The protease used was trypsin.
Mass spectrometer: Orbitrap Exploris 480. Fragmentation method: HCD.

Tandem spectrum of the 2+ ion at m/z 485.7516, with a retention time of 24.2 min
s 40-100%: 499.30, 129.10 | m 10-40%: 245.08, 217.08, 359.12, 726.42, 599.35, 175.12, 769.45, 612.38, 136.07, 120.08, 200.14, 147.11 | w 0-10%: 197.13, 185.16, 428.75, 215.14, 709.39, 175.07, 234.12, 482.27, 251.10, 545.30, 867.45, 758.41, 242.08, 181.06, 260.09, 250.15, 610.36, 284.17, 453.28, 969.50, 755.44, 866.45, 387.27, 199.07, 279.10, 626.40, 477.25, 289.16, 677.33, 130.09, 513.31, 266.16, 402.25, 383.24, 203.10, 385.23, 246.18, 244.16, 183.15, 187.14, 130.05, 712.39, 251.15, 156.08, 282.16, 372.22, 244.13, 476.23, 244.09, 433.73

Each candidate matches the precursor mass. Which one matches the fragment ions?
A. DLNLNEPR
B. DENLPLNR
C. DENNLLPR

Candidate B, DENLPLNR. A count of matched b and y ions gives 1 for A, 9 for B and 5 for C.

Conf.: 99%
Fragment matches:
175.12: y1
289.16: y2
402.25: y3
499.30: y4
250.15: y4²⁺
612.38: y5
726.42: y6
245.08: b2
359.12: b3
482.27: y4-NH3
709.39: y6-NH3
217.08: a2
244.09: EN internal